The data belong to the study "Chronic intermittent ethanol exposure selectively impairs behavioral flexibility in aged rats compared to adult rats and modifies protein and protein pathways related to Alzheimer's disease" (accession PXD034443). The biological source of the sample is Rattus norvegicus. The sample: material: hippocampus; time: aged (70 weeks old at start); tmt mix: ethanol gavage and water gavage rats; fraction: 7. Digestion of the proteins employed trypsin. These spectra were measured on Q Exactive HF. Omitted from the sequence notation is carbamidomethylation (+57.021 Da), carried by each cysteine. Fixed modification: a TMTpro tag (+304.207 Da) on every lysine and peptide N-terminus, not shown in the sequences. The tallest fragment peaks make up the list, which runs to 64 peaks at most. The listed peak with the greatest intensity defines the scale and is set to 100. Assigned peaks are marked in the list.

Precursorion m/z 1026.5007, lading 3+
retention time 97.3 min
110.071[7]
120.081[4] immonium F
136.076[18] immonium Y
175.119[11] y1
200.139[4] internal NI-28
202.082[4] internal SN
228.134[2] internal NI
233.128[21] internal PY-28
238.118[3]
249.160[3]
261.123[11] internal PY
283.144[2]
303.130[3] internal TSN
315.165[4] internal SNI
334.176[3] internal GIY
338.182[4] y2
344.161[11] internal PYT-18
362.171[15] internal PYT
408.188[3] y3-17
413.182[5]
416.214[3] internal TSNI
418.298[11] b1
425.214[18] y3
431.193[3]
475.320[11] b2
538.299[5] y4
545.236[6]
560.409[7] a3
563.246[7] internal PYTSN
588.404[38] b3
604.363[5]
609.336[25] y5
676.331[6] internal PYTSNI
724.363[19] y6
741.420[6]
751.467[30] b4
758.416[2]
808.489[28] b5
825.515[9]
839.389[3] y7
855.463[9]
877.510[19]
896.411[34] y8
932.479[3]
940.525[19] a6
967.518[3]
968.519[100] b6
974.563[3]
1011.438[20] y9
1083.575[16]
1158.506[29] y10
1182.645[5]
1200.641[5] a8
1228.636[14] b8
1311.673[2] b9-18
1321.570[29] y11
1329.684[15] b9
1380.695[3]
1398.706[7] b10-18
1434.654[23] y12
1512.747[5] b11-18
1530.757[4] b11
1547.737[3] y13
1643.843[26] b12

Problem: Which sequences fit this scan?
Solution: LGIYGCPYTSNILYFDGDDAISYR (confidence 0.99)

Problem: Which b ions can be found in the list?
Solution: b1, b2, b3, b4, b5, b6, b8, b9, b11 and b12.

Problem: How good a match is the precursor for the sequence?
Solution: With a calculated m/z of 1026.5010, the error comes to -0.3 ppm.

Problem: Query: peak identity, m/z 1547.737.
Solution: m/z: 1547.737 | Ion: y13 | Description: the last 13 residues (ILYFDGDDAISYR), charge 1+

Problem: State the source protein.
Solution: Contactin-associated protein 1 (Cntnap1, P97846), residues 164 to 187.